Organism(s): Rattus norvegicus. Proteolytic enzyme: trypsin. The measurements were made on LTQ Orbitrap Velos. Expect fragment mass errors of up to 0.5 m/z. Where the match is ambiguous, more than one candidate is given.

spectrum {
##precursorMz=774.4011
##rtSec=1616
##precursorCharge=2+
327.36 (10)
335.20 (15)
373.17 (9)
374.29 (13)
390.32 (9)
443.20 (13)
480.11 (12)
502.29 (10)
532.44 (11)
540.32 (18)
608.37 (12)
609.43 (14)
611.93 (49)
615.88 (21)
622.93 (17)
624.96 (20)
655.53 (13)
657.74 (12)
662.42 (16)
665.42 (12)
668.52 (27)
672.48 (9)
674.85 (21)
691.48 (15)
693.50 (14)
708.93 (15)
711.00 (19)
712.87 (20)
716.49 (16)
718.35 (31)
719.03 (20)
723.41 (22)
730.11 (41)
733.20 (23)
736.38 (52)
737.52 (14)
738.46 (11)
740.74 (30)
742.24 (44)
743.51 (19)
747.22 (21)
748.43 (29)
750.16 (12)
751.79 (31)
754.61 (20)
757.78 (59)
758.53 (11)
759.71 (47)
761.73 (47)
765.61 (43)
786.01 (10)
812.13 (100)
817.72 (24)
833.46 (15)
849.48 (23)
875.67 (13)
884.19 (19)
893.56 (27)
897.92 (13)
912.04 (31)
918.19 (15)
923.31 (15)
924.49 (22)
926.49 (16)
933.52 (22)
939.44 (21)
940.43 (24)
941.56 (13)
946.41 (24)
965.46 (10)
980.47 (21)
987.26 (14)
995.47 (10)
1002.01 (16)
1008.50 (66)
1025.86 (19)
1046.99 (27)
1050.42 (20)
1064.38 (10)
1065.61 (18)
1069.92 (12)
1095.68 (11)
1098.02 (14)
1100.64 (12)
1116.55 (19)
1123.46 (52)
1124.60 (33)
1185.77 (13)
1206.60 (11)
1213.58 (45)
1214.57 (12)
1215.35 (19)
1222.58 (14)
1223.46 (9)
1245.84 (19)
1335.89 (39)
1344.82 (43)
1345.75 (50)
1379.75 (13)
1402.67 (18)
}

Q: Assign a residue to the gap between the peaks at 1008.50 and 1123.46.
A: The separation is 114.96, consistent with aspartate (D) at residue mass 115.03.

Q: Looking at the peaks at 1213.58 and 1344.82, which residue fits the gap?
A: Delta = 131.24; match: methionine (M) (residue mass 131.04).

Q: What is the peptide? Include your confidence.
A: IVLVDDREC(+57.02)LMGK
Confidence in the match: secure, 99%
Runners-up: none in contention

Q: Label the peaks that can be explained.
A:
335.20 → y3+
540.32 → b5+
608.37 → y5+
611.93 → y10++
655.53 → b6+
668.52 → y11++
718.35 → y12++
765.61 → prec-H2O++
893.56 → y7+
940.43 → b8+
941.56 → b8+ iso1
1008.50 → y8+
1100.64 → b9+
1123.46 → y9+
1124.60 → y9+ iso1
1213.58 → b10+
1214.57 → b10+ iso1
1222.58 → y10+
1223.46 → y10+ iso1
1335.89 → y11+
1344.82 → b11+

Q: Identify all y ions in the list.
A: y3, y5, y7, y8, y9, y10, y11 and y12.

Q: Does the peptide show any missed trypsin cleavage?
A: Total missed: 1 (after R7).